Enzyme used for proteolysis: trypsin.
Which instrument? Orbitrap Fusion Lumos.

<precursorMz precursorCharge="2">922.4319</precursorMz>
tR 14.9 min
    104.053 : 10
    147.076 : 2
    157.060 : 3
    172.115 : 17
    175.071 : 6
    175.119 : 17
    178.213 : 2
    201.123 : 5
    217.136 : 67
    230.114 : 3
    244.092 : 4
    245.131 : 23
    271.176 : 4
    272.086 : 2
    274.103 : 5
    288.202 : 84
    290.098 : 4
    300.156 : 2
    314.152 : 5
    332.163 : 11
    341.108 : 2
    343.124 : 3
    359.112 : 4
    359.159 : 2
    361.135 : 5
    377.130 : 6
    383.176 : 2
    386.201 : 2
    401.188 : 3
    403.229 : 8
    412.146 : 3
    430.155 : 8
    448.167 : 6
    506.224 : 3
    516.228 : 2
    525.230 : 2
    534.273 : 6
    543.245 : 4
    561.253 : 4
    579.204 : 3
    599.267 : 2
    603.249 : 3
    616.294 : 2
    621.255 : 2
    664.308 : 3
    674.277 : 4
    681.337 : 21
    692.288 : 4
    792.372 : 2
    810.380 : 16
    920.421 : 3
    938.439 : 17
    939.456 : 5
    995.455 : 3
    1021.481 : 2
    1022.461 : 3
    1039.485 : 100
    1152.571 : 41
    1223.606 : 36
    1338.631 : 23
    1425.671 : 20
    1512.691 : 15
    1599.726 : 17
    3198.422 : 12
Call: MLSSSDAITQEFMDLR (confidence 0.99)
Modifications: none; Molecular formula: C77H126N20O28S2; Calculated monoisotopic mass: 1842.8492 Da; Precursor error: +0.0 ppm; Matched intensity: 87%; Backbone bonds with an ion: 14 of 15; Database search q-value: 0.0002; Observed mass: 1842.849 Da; Stretches of unproven order: M1-L2
Assignments: y8 at 1039.485, y2 at 288.202, a2 at 217.136, y9 at 1152.571, y10 at 1223.606, y11 at 1338.631, b2 at 245.131, y5 at 681.337, y12 at 1425.671, y1 at 175.119, y7 at 938.439, y14 at 1599.726, y6 at 810.380, y13 at 1512.691, b3 at 332.163, immonium M at 104.053, y3 at 403.229, int. SSSD at 377.130, y4 at 534.273, int. SS at 175.071, b3-H2O at 314.152, int. SDA at 274.103, int. LS at 201.123, int. SSDA at 361.135, b7 at 692.288, y2-NH3 at 271.176, b7-H2O at 674.277, int. SSD at 290.098, b4-H2O at 401.188, y8-NH3 at 1022.461, int. SS-H2O at 157.060, b6-H2O at 603.249, int. TQ at 230.114, b5 at 506.224, y5-NH3 at 664.308, y7-H2O at 920.421, y8-H2O at 1021.481, int. SSD-H2O at 272.086, y3-NH3 at 386.201, int. DAI at 300.156, y6-H2O at 792.372, b6 at 621.255, int. SS-CO at 147.076